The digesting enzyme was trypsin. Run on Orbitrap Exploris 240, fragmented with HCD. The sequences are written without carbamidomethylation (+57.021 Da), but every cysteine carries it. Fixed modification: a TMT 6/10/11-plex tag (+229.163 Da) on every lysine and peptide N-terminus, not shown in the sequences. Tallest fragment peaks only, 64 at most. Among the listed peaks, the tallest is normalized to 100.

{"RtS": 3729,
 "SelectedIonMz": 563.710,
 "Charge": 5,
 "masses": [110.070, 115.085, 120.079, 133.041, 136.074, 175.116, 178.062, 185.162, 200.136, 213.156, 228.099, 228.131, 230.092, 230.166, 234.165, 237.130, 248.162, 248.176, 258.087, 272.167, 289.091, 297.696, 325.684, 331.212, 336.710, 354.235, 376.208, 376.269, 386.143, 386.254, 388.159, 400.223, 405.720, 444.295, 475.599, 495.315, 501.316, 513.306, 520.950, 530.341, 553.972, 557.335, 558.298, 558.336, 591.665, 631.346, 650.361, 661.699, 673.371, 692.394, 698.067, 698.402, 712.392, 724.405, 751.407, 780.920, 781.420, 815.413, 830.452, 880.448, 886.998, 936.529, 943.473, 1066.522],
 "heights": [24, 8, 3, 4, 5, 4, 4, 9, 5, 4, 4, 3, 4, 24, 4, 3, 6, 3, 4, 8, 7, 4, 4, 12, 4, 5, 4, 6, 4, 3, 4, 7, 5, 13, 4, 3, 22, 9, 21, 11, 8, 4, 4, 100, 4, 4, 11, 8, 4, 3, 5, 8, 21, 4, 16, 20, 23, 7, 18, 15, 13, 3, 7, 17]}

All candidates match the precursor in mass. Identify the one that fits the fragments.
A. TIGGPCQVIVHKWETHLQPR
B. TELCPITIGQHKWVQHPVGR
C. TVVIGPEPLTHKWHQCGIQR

The peptide is TIGGPCQVIVHKWETHLQPR (A). b and y ions matched: 24 for A, 3 for B and 3 for C.

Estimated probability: 99%
Marked peaks:
| m/z | ion |
|---|---|
| 110.07 | imm. H |
| 133.04 | imm. C(cam) |
| 175.12 | y1 |
| 185.16 | int. VI-CO |
| 200.14 | int. QV-CO |
| 213.16 | int. VI |
| 228.13 | int. QV |
| 230.09 | int. PC-CO |
| 230.17 | intact tag |
| 237.13 | int. VH |
| 258.09 | int. PC |
| 272.17 | y2 |
| 289.09 | int. CQ |
| 325.68 | y5^2 |
| 331.21 | b1 |
| 376.21 | y6^2 |
| 386.14 | int. PCQ |
| 388.16 | int. CQV |
| 400.22 | y3 |
| 444.30 | b2 |
| 495.32 | int. HK |
| 501.32 | b3 |
| 513.31 | y4 |
| 520.95 | y10^3 |
| 530.34 | a4 |
| 553.97 | y11^3 |
| 558.34 | b4 |
| 591.67 | y12^3 |
| 650.36 | y5 |
| 673.37 | int. KWE |
| 712.39 | y9^2 |
| 751.41 | y6 |
| 780.92 | y10^2 |
| 781.42 | y10^2 iso1 |
| 815.41 | b6 |
| 830.45 | y11^2 |
| 880.45 | y7 |
| 887.00 | y12^2 |
| 936.53 | y13^2 |
| 943.47 | b7 |
| 1066.52 | y8 |